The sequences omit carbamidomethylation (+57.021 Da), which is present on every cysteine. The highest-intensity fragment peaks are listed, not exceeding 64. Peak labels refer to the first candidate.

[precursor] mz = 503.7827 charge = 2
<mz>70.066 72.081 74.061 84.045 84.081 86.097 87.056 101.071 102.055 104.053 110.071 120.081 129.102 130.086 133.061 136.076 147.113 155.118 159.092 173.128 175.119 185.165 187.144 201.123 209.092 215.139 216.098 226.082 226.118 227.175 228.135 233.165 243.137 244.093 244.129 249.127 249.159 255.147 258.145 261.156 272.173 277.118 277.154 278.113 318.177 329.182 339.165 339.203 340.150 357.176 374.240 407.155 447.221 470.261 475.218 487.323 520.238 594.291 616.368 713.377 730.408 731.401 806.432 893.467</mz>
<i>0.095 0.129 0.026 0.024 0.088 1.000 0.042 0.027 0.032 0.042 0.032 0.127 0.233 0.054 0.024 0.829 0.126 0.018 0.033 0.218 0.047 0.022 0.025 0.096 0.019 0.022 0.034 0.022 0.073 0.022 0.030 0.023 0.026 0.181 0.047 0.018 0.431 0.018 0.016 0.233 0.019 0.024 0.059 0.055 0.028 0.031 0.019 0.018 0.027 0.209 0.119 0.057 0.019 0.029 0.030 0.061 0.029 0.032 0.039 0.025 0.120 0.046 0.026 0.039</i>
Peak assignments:
| m/z | ion |
|---|---|
| 147.11 | y1 +K |
| 261.16 | y2 +N |
| 374.24 | y3 +L |
| 487.32 | y4 +L |
| 616.37 | y5 +E |
| 730.41 | y6 +N |
| 893.47 | y7 +Y |
| 277.15 | b2 +LY |
| 520.24 | b4 +NE |
| 129.10 | y1-H2O |
| 130.09 | y1-NH3 |
| 244.13 | y2-NH3 |
| 713.38 | y6-NH3 |
| 249.16 | a2 |
| 216.10 | NE-CO internal |
| 226.08 | NE-H2O internal |
| 227.18 | LL internal |
| 228.14 | LN internal |
| 244.09 | NE internal |
| 278.11 | YN internal |
| 339.17 | NEL-H2O internal |
| 357.18 | NEL internal |
| 407.16 | YNE internal |
| 470.26 | NELL internal |
| 84.05 | Imm-E-H2O |
| 84.08 | Imm-K-NH3 |
| 86.10 | Imm-L/I |
| 87.06 | Imm-N |
| 102.06 | Imm-E |
| 136.08 | Imm-Y |
Suggested sequence: LYNELLNK (99%)
Elemental formula: C46H75N11O14
Calculated monoisotopic mass: 1005.5495 Da
Precursor mass error: +1.3 ppm
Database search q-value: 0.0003
Observed mass: 1005.551 Da

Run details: Recorded for this sample: organism: human gut metagenome; material: feces. Proteins were subjected to digestion with trypsin. Data acquired on Q Exactive HF.